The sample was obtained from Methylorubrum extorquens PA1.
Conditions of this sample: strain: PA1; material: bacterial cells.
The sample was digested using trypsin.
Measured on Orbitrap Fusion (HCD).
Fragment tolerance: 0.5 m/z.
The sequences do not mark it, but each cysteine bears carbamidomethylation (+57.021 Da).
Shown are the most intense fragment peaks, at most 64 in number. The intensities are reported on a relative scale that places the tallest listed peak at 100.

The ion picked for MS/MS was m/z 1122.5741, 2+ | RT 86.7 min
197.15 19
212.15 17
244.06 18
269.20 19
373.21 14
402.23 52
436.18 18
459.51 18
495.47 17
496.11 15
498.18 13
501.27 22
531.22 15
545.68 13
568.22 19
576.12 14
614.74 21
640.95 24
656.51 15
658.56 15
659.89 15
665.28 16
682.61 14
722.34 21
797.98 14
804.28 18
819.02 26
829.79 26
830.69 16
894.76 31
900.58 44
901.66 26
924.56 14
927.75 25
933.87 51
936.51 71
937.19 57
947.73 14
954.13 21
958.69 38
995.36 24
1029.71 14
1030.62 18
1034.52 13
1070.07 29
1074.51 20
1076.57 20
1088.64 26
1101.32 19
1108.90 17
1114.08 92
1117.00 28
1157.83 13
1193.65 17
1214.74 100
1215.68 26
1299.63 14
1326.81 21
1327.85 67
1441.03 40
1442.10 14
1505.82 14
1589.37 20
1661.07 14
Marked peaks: [(402.23, "y4"), (501.27, "y5 +V"), (829.79, "y9"), (900.58, "y10 +A"), (1029.71, "y11 +E"), (1157.83, "y12 +Q"), (1214.74, "y13 +G"), (1327.85, "y14 +L"), (1441.03, "y15 +I"), (1661.07, "y17 +GY"), (936.51, "y19++ +PN"), (244.06, "b2 +WG"), (373.21, "b3 +E"), (804.28, "b7"), (1030.62, "b9 +IL"), (1326.81, "b12-H2O"), (830.69, "y9 M+1"), (901.66, "y10 M+1"), (1442.10, "y15 M+1")]
Sequence: WGEPNGYILGQEASGAIVGGLR (prob. 0.99)
Modifications: none | Calculated mass: 2243.1335 Da | Intensity explained: 38% | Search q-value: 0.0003 | Residues whose order the peaks leave open: W1-G2, P4-N5, G6-Y7, S14-I17, G19-R22